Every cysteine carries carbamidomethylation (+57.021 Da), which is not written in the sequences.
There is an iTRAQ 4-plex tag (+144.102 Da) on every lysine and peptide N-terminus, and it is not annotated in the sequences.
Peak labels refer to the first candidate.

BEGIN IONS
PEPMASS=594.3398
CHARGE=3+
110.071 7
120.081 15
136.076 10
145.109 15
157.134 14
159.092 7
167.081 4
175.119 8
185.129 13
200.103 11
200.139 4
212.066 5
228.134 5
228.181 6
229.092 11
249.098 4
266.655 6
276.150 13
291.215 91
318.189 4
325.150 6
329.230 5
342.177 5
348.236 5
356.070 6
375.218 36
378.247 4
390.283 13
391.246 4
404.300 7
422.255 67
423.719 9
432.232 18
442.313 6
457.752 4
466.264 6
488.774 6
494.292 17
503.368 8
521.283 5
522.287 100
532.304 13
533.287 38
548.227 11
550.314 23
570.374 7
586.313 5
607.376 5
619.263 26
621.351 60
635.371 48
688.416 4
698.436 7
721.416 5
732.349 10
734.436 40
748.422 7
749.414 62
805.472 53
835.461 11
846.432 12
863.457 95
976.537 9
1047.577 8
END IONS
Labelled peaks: immonium F (120.081), whole tag (145.109), int IA-CO (157.134), int IA (185.129), int AQ (200.103), int IN-CO (200.139), int IN (228.134), int NN (229.092), b(1) (276.150), y(1) (291.215), int INN (342.177), b(2) (375.218), y(2) (422.255), a(3) (494.292), b(3) (522.287), y(3)-H2O (532.304), y(3)-NH3 (533.287), y(3) (550.314), a(4) (607.376), y(4) (621.351), b(4) (635.371), a(5) (721.416), y(5) (734.436), b(5) (749.414), y(6) (805.472), a(6) (835.461), b(6)-NH3 (846.432), b(6) (863.457), b(7) (976.537), b(8) (1047.577)
Leading candidate: MVFINNIALAQMK
Confidence: firm, 99%
Modifications: only the fixed ones
Monoisotopic mass: 1779.9983 Da
Matched intensity: 78%
Organism: Mus musculus
Stretches of unproven order: none

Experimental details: Organism: Mus musculus. Experimental condition: material: sperm; itraq mix: Cmtm4 knockout and wild type. Proteolytic enzyme: trypsin. Note that the instrument was Q Exactive.